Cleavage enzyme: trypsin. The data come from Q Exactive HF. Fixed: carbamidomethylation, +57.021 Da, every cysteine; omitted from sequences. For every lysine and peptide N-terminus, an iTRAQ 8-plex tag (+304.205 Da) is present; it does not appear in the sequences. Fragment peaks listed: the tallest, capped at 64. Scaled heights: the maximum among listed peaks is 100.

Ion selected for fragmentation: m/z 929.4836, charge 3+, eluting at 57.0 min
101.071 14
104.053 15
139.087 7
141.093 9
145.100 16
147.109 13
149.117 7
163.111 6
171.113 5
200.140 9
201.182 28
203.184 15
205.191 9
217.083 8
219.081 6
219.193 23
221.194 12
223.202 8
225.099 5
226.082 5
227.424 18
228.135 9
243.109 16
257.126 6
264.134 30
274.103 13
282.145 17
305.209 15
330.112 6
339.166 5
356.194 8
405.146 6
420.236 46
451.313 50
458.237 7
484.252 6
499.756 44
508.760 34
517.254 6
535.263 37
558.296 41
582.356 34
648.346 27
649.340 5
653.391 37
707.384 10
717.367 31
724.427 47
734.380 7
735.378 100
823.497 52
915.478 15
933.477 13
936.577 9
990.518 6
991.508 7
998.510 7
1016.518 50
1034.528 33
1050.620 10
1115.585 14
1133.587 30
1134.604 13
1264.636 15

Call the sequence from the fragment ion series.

For the precursor at m/z 929.4836 in charge state 3+, the neutral mass is 2785.429 Da.

y series, read from the C-terminus, starting from water plus a proton (19.018):
y1 451.313: +432.295 = K(+304.21)
y2 582.356: +131.043 = M
y3 653.391: +71.035 = A
y4 724.427: +71.036 = A
y5 823.497: +99.070 = V
y6 936.577: +113.080 = L/I
y7 1050.620: +114.043 = N
Last y ion to MH+: 1735.82 = an unresolved gap

b series, N-terminal residue first, counted from a proton (1.007):
b1 420.236: +419.229 = possibly D, after taking off the terminal +304.21
b2 535.263: +115.027 = D
b3 648.346: +113.083 = L/I
b4 735.378: +87.032 = S
b6 933.477: +198.099 = a gap that may be P + T (this step gives no order)
b7 1034.528: +101.051 = T
b8 1133.587: +99.059 = V
b9 1264.636: +131.049 = M

b 1264.636 plus y 1050.620 differs from the neutral mass plus two protons by 472.19 = an unresolved gap

Partial sequence: [419.229 Da]DLS[198.099 Da]TVM[472.19 Da]NLVAAMK. Each L may be isoleucine.

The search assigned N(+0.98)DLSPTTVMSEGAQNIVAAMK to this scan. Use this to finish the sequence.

(+304.21)-N(+0.98) accounts for the 419.229 gap (calc. 419.232).
PT accounts for the 198.099 gap (calc. 198.100).
SEGAQ accounts for the 472.19 gap (calc. 472.192).
Its calculated mass is 2785.445 Da, and the precursor gives 2785.429.

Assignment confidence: 99%
Assignments:
ion	m/z
imm(Q)	101.071
imm(M)	104.053
internal-VA	171.113
internal-NI	228.135
internal-QN	243.109
internal-SEG	274.103
tag ion	305.209
b1+	420.236
y1+	451.313
b2-H2O+	517.254
b2+	535.263
y2+	582.356
b3+	648.346
y3+	653.391
a4+	707.384
b4-H2O+	717.367
y4+	724.427
b4+	735.378
y5+	823.497
b6+	933.477
y6+	936.577
b7-H2O+	1016.518
b7+	1034.528
y7+	1050.620
b8-H2O+	1115.585
b8+	1133.587
b9+	1264.636